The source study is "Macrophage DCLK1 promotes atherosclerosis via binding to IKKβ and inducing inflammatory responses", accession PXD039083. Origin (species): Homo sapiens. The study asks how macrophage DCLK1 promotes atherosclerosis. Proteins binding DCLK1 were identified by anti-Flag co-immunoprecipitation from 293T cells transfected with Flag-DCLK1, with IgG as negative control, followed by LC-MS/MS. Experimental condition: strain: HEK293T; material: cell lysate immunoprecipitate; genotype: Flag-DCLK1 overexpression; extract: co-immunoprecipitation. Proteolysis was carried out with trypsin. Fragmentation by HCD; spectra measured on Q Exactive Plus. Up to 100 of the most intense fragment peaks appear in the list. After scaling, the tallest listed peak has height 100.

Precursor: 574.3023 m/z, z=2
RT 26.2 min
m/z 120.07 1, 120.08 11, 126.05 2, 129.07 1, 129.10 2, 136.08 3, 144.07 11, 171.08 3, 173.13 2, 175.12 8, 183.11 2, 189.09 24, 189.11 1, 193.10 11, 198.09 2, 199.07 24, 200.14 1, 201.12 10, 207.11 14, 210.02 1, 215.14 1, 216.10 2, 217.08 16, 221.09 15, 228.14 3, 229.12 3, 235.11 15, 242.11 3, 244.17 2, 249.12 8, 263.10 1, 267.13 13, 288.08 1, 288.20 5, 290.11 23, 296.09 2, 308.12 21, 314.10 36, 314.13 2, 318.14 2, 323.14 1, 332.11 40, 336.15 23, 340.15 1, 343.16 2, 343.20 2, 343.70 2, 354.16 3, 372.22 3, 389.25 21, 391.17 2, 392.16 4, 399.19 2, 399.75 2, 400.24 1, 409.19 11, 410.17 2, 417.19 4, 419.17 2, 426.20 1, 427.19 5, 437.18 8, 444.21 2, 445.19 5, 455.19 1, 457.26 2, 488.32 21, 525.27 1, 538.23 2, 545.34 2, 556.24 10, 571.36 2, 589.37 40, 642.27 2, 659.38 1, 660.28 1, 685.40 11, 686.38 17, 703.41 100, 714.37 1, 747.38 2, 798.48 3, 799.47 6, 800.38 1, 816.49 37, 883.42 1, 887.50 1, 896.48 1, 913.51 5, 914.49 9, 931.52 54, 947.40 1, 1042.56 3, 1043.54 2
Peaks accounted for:
* 175.12 = y1
* 288.20 = y2
* 314.10 = b3-H2O
* 332.11 = b3
* 343.20 = y6-H2O 2+
* 343.70 = y6-NH3 2+
* 399.75 = y7-H2O 2+
* 400.24 = y7-NH3 2+
* 445.19 = b4
* 488.32 = y4
* 642.27 = b6-H2O
* 660.28 = b6
* 685.40 = y6-H2O
* 686.38 = y6-NH3
* 703.41 = y6
* 798.48 = y7-H2O
* 799.47 = y7-NH3
* 816.49 = y7
Best candidate: DSELSQLSLR (very high, 99%)
Modified residues: none; Formula: C47H82N14O19; Explained intensity: 37%; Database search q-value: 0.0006; Species: Homo sapiens; Precursor neutral mass: 1146.590 Da; Order taken from the database: D1-E3, S5-Q6, L7-S8